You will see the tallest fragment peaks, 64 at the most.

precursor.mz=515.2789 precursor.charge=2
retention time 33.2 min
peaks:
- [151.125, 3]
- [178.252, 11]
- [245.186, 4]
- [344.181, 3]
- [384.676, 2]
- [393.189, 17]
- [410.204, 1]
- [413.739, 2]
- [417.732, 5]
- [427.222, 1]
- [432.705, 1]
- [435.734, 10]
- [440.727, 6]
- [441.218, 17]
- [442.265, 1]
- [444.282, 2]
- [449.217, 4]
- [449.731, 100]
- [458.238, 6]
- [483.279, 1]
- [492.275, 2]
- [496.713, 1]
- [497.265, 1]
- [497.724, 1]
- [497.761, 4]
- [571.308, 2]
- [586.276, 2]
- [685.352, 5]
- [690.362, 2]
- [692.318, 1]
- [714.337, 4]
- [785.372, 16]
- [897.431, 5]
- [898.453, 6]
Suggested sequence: PMRNSQALI
Confidence: tentative
Runners-up: NPRAM[Oxidation]QALL, doubtful
Another sequence also explains some of the peaks.
Annotation, taking the likeliest candidate:
* 245.186 = y(2)
* 384.676 = b(7)-NH3 2+
* 393.189 = b(7) 2+
* 440.727 = b(8)-H2O 2+
* 441.218 = b(8)-NH3 2+
* 444.282 = y(4)
* 449.731 = b(8) 2+
* 458.238 = y(8)-NH3 2+
* 586.276 = b(5)
* 714.337 = b(6)
* 785.372 = b(7)
* 898.453 = b(8)

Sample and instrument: Source organism: Homo sapiens. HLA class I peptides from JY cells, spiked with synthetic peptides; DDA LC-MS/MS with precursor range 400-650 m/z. Experimental condition: strain: JY cell line. Protease digestion: not performed. MS/MS fragmentation: CID.